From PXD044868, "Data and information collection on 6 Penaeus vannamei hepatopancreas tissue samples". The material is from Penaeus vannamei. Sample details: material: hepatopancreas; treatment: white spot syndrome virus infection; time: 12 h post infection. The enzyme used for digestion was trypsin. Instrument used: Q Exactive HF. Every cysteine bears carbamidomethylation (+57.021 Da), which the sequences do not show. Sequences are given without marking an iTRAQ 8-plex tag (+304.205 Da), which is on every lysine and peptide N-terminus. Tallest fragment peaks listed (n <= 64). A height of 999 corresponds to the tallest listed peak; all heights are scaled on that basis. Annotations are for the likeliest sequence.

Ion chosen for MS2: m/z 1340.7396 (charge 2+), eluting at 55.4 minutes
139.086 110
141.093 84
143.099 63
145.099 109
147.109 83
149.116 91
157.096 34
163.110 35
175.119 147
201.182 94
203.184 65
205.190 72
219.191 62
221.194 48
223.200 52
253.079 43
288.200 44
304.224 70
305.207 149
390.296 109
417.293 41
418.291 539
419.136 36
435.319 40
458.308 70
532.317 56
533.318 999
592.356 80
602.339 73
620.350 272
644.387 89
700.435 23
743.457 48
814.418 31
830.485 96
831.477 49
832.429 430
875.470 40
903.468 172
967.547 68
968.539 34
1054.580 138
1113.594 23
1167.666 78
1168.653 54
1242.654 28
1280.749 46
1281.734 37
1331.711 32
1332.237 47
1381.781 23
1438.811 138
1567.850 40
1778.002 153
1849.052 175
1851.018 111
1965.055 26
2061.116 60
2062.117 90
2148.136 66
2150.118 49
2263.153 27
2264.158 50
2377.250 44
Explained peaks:
ion	m/z
y1	175.119
y2	288.200
a1	390.296
b1	418.291
y4	458.308
b2	533.318
a3	592.356
b3-H2O	602.339
b3	620.350
y5	644.387
y6	743.457
b5-H2O	814.418
y7	830.485
b5	832.429
a6	875.470
b6	903.468
y8	967.547
y9	1054.580
b8	1113.594
y10	1167.666
b9	1242.654
y11	1280.749
precursor-H2O++	1331.711
precursor-NH3++	1332.237
y12	1381.781
y13	1438.811
y14	1567.850
y16	1778.002
y17	1849.052
y19	2061.116
y19 M+1	2062.117
y20	2148.136
y21	2263.153
y21 M+1	2264.158
Candidates:
- IDSPDAPLEGTIISHSVWGILR (0.99)
Mods: only the fixed ones
Precursor mass error: +4.0 ppm
Bond coverage: 18 of 21
Precursor neutral mass: 2679.465 Da